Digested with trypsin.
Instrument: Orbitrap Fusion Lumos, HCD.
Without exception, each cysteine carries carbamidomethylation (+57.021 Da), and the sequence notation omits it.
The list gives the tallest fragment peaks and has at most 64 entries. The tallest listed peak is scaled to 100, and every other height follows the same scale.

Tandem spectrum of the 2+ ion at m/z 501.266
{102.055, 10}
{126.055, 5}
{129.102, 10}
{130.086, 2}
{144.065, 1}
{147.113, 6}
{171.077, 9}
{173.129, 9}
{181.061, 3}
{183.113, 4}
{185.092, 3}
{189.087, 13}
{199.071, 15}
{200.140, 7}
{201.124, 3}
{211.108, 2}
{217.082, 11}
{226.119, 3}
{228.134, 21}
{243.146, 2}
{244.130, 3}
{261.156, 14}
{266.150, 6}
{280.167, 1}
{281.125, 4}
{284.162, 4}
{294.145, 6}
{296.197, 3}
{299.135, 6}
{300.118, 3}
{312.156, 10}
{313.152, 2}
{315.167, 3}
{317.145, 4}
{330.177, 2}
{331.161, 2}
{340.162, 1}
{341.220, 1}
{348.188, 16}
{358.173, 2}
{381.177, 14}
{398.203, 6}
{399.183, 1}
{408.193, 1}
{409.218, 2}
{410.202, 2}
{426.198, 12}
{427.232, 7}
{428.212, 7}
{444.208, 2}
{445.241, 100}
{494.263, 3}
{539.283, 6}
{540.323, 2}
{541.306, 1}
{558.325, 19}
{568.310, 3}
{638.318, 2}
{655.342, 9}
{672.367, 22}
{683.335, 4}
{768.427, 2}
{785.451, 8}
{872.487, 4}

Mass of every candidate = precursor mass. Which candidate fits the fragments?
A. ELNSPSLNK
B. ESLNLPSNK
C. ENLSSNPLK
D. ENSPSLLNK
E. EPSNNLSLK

Answer: B

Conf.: 99%
Identified fragments: 147.113 -> y1, 261.156 -> y2, 348.188 -> y3, 445.241 -> y4, 558.325 -> y5, 672.367 -> y6, 785.451 -> y7, 872.487 -> y8, 217.082 -> b2, 444.208 -> b4, 129.102 -> y1-H2O, 130.086 -> y1-NH3, 243.146 -> y2-H2O, 244.130 -> y2-NH3, 330.177 -> y3-H2O, 331.161 -> y3-NH3, 427.232 -> y4-H2O, 428.212 -> y4-NH3, 655.342 -> y6-NH3, 768.427 -> y7-NH3, 199.071 -> b2-H2O, 312.156 -> b3-H2O, 426.198 -> b4-H2O, 539.283 -> b5-H2O, 102.055 -> a1, 189.087 -> a2, 173.129 -> internal SL-CO, 183.113 -> internal SL-H2O, 185.092 -> internal PS, 200.140 -> internal LN-CO, 201.124 -> internal SL, 228.134 -> internal LN, 281.125 -> internal PSN-H2O, 299.135 -> internal PSN, 315.167 -> internal SLN, 341.220 -> internal LNL